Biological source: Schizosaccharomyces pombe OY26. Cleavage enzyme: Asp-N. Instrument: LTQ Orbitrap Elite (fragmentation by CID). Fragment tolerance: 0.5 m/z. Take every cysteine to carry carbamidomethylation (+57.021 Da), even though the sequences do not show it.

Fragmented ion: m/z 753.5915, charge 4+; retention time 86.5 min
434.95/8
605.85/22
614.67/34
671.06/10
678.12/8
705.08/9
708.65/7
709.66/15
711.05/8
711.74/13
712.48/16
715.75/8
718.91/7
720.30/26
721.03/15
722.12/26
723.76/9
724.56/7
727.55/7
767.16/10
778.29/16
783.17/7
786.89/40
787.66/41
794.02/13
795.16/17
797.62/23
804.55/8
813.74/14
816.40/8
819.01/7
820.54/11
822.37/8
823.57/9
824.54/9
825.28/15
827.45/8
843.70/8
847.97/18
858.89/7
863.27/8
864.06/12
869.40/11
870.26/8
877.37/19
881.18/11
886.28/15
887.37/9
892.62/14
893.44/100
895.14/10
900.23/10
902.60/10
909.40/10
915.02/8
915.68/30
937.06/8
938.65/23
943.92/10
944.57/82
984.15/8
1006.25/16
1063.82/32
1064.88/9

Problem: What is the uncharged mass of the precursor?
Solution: The expression (m/z − 1.00728) × 4 evaluates to 3010.337 Da.

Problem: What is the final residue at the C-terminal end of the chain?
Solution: Y, tyrosine.

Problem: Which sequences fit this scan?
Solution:
  DKYPSSVRPFYTMPDPEDPRYSNSY, secure, 99%

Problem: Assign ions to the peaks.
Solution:
- 614.67: y10++
- 671.06: b11++ or b17+++
- 678.12: b6
- 720.30: y12++
- 786.89: b13++
- 869.40: y7-NH3 or y22+++
- 886.28: y7
- 887.37: y7 iso1
- 944.57: b24+++
- 1006.25: b17++
- 1063.82: b18++